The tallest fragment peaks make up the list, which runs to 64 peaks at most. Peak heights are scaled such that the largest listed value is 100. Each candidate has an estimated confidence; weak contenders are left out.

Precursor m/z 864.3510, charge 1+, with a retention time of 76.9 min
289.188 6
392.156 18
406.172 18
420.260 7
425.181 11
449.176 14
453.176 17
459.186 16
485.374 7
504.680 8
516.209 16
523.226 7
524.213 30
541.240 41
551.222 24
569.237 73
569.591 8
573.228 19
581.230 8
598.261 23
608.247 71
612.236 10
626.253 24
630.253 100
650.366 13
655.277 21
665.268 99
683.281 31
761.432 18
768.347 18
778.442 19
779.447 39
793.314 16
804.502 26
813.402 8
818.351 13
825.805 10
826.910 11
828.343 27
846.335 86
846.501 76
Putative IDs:
* AYGGGYGGY (0.99)
Modifications: none
Chemical formula: C40H49N9O13
Monoisotopic mass: 863.3450 Da
Precursor mass error: -1.5 ppm
Intensity explained: 59%
Backbone bonds with an ion: 8 of 8
Precursor neutral mass: 863.344 Da
Order not fixed by the main ion series: none
Ions assigned:
m/z 459.186: y4
m/z 516.209: y5
m/z 573.228: y6
m/z 630.253: y7
m/z 793.314: y8
m/z 406.172: b5
m/z 569.237: b6
m/z 626.253: b7
m/z 683.281: b8
m/z 551.222: b6-18
m/z 608.247: b7-18
m/z 665.268: b8-18
m/z 541.240: a6
m/z 598.261: a7
m/z 846.335: p-18

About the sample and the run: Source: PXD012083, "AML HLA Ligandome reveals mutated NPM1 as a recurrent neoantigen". The sample originates from Homo sapiens. Experimental condition: material: peripheral blood mononuclear cells; clinical group: acute myeloid leukemia; extract: HLA-bound peptides (immunoprecipitation). Digestion protocol: none (no protease). For these spectra the fragmentation method was CID.